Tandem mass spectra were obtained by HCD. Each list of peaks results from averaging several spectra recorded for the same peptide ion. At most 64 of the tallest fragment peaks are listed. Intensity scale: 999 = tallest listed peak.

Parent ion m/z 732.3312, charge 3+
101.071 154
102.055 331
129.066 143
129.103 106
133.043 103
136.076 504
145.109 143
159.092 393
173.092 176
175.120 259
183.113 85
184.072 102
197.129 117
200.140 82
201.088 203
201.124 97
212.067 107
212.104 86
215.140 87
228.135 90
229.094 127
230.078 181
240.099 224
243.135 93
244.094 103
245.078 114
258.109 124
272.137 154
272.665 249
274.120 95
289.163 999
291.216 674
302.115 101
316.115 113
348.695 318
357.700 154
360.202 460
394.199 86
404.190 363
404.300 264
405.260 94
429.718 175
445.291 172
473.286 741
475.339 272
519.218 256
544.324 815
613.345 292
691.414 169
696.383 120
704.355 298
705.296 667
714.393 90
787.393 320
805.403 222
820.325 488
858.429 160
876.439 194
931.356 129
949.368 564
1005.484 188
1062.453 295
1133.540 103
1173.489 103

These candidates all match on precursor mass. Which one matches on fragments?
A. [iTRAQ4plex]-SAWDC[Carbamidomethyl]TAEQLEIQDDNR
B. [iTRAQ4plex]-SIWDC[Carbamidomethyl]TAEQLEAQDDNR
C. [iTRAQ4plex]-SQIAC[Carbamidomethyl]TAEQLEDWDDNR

Choice C ([iTRAQ4plex]-SQIAC[Carbamidomethyl]TAEQLEDWDDNR).

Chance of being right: 99%
Peak assignments: 175.120 (y1); 289.163 (y2); 404.190 (y3); 519.218 (y4); 705.296 (y5); 820.325 (y6); 949.368 (y7); 1062.453 (y8); 360.202 (b2); 473.286 (b3); 544.324 (b4); 704.355 (b5); 805.403 (b6); 876.439 (b7); 1005.484 (b8); 1133.540 (b9); 272.137 (y2-NH3); 931.356 (y7-H2O); 1173.489 (y9-NH3); 787.393 (b6-H2O); 858.429 (b7-H2O); 445.291 (a3); 173.092 (internal TA); 201.088 (internal AE); 215.140 (internal LE-CO); 230.078 (internal DN); 240.099 (internal EQ-H2O); 243.135 (internal LE); 245.078 (internal ED); 258.109 (internal EQ); 274.120 (internal DW-CO); 302.115 (internal DW); 101.071 (imm(Q)); 102.055 (imm(E)); 133.043 (imm(C(cam))); 159.092 (imm(W)); 145.109 (cleaved tag)